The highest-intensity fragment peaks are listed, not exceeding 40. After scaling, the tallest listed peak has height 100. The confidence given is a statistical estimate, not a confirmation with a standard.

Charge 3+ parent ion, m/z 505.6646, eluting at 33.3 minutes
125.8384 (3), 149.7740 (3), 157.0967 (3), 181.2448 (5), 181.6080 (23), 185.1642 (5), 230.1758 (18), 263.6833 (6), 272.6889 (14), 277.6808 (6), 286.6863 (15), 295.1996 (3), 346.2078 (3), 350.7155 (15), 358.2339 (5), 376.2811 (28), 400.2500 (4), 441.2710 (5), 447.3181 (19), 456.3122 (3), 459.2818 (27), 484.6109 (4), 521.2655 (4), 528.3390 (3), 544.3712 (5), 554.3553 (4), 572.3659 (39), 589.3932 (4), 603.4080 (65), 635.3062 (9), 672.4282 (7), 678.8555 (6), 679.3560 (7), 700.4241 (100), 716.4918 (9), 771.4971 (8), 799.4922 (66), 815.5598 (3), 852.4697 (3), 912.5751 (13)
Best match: (tmt)-QTIQVIVGAK(tmt)
Reliability: 99%
Other contenders: -
Modified residues: a TMT 6/10/11-plex tag on the N-terminus and a TMT 6/10/11-plex tag on K10
Monoisotopic mass: 1513.9598 Da
Explained intensity: 71%
Backbone bonds with an ion: 8 of 9
Protein: PTS system N-acetylglucosamine-specific EIICBA component (nagE, P09323)
Location: 445-454
Organism: Escherichia coli
Order not fixed by the main ion series: V7-G8
Peak assignments: 157.0967 [internal VG], 358.2339 [b1], 376.2811 [y1], 441.2710 [b2-H2O], 447.3181 [y2], 459.2818 [b2], 544.3712 [a3], 554.3553 [b3-H2O], 572.3659 [b3], 603.4080 [y4], 672.4282 [a4], 700.4241 [b4], 716.4918 [y5], 771.4971 [a5], 799.4922 [b5], 815.5598 [y6], 912.5751 [b6]

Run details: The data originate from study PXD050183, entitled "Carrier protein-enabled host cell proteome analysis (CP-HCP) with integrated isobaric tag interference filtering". The sample was prepared from Escherichia coli. Sample details: strain: DH5-alpha; material: cell lysate digest; medium: LB broth. Protein cleavage by trypsin. Fragmentation: HCD; instrument: Orbitrap Fusion.